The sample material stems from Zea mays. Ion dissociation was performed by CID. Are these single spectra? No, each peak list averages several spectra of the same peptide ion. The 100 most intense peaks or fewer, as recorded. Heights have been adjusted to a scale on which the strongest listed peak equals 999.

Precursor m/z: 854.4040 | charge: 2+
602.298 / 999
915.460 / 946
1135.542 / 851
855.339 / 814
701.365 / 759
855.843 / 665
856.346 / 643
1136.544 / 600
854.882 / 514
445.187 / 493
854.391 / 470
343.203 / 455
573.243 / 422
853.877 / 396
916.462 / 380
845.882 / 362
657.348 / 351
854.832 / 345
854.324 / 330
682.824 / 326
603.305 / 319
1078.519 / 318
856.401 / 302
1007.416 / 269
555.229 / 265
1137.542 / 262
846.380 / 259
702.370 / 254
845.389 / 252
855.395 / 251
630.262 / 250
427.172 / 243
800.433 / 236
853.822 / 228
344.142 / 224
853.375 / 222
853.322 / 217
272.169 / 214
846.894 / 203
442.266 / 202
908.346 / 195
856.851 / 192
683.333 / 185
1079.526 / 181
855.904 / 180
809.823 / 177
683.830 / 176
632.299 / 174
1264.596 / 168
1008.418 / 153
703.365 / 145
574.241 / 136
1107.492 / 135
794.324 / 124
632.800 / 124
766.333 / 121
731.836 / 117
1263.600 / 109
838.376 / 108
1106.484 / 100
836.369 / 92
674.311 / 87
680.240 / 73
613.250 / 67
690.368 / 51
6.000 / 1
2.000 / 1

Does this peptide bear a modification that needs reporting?
Yes, specifically carbamidomethylation on C11.

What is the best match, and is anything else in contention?
DLDTQGYDVVC(+57.02)VAPR
Match confidence: 99%
Also possible: none

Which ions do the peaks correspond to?
- 272.169: y2
- 343.203: y3
- 442.266: y4
- 602.298: y5
- 701.365: y6
- 800.433: y7
- 915.460: y8
- 1078.519: y9
- 1135.542: y10
- 1263.600: y11
- 632.299: y11++
- 682.824: y12++
- 344.142: b3
- 445.187: b4
- 573.243: b5
- 630.262: b6
- 908.346: b8
- 1007.416: b9
- 1106.484: b10
- 674.311: y12-NH3++
- 427.172: b4-H2O
- 555.229: b5-H2O
- 845.389: p-H2O++
- 845.882: p-NH3++
- 854.391: p++
- 574.241: b5 iso1
- 603.305: y5 iso1
- 632.800: y11++ iso1
- 683.333: y12++ iso1
- 683.830: y12++ iso2
- 702.370: y6 iso1
- 703.365: y6 iso2
- 846.380: p-NH3++ iso1
- 846.894: p-NH3++ iso2
- 854.882: p++ iso1
- 855.395: p++ iso2
- 855.904: p++ iso3
- 916.462: y8 iso1
- 1008.418: b9 iso1
- 1079.526: y9 iso1
- 1107.492: b10 iso1
- 1136.544: y10 iso1
- 1137.542: y10 iso2
- 1264.596: y11 iso1

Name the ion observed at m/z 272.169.
The ion at m/z 272.169 is y2, corresponding to the last 2 residues (PR), charge 1+.